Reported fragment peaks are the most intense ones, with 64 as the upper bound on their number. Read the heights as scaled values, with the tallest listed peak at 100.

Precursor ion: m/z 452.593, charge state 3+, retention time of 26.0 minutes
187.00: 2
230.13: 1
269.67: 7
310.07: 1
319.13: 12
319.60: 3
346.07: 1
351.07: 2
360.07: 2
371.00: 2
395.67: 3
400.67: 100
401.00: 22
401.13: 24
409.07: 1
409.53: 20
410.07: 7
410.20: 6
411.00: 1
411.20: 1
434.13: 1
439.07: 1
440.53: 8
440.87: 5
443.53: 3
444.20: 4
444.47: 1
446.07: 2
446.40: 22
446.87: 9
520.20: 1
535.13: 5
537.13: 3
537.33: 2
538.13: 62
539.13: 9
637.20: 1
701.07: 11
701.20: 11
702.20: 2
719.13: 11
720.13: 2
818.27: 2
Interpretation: (tmtpro)-DDPSVSK(tmtpro)
Estimated confidence: 80%
Close rivals: none of these - 20%
Fragment annotation:
- b5-H2O^2, 400.67
- y2, 538.13
- parent-H2O^3, 446.40
- b5^2, 409.53
- y3^2, 319.13
- b4-H2O, 701.20
- b4, 719.13
- y2 iso1, 539.13
- y2^2, 269.67
- b2, 535.13
- b6-H2O^2, 444.20
- b4-H2O^2, 351.07
- b5, 818.27
- b4-H2O iso1, 702.20
- b4 iso1, 720.13
- b4^2, 360.07

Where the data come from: Sampled organism(s): Homo sapiens. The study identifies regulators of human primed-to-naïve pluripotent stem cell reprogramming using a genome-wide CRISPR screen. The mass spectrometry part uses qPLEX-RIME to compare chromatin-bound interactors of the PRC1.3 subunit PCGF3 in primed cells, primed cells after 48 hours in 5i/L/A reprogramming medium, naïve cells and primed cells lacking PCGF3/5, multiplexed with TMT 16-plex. Sample conditions: material: pluripotent stem cell chromatin; extract: anti-PCGF3+5 chromatin immunoprecipitation (RIME). The protease used was trypsin. Fragmentation was carried out by CID, with Orbitrap Fusion Lumos as the instrument. Fragment masses are of low resolution, good to about 0.5 m/z.